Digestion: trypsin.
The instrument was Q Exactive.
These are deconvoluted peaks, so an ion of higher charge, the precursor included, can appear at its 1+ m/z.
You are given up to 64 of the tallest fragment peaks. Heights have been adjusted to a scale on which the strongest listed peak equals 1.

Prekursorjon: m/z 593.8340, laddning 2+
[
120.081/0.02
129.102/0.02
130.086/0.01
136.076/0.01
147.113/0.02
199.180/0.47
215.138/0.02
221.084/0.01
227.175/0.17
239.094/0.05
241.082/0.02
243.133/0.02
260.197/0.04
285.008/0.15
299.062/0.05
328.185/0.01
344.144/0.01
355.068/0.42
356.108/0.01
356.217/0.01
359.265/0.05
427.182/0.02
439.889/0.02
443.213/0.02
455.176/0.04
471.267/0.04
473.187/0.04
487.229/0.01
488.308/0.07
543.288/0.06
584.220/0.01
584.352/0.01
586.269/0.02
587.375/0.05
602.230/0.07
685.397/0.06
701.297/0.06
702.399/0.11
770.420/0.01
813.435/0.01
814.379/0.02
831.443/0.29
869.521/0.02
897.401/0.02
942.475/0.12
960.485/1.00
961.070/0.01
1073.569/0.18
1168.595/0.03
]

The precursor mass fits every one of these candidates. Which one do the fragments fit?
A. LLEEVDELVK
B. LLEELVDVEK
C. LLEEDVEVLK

Choose C, LLEEDVEVLK. b and y ions matched in the spectrum: 9 for A, 7 for B and 11 for C.

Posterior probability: 99%
Interpreted peaks: 147.113 y1+ | 260.197 y2+ | 359.265 y3+ | 488.308 y4+ | 587.375 y5+ | 702.399 y6+ | 831.443 y7+ | 960.485 y8+ | 1073.569 y9+ | 227.175 b2+ | 356.217 b3+ | 129.102 y1-H2O+ | 130.086 y1-NH3+ | 813.435 y7-H2O+ | 942.475 y8-H2O+ | 199.180 a2+ | 215.138 int(LE-CO) | 243.133 int(LE) | 328.185 int(VEV) | 344.144 int(EDV) | 443.213 int(DVEV) | 473.187 int(EEDV)